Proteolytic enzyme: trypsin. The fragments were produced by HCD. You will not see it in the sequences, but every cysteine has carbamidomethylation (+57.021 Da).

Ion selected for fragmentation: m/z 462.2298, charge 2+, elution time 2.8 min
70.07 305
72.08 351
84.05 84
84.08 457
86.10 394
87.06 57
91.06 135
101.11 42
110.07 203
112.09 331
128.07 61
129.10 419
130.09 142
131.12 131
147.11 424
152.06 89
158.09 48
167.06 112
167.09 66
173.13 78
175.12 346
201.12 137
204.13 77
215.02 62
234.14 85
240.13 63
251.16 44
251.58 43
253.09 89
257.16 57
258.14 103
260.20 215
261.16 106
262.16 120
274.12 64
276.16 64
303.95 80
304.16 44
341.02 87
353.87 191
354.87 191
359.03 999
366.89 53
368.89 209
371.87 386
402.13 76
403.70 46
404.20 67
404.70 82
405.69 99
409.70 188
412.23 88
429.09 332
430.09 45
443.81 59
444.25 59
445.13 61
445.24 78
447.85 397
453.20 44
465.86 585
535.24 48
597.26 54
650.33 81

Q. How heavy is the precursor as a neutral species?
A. 922.445 Da = 2 × (m/z − 1.00728).

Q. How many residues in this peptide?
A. Its length is 7 residues.

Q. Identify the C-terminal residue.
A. Lysine, i.e. K.

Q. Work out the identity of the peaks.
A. 147.11: y1 +K; 412.23: y3 +HQ; 650.33: y5 +TH; 405.69: y6(2+) +C; 274.12: b2 +LC; 129.10: y1-H2O; 130.09: y1-NH3; 257.16: y2-H2O; 258.14: y2-NH3; 84.05: immonium Q-NH3; 84.08: immonium K-NH3; 86.10: immonium L/I; 101.11: immonium K; 110.07: immonium H

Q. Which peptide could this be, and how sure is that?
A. LCTHHQK
Probability correct: 90%

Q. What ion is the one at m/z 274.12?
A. The annotation at m/z 274.12 is b2, which stands for the first 2 residues (LC), charge 1+.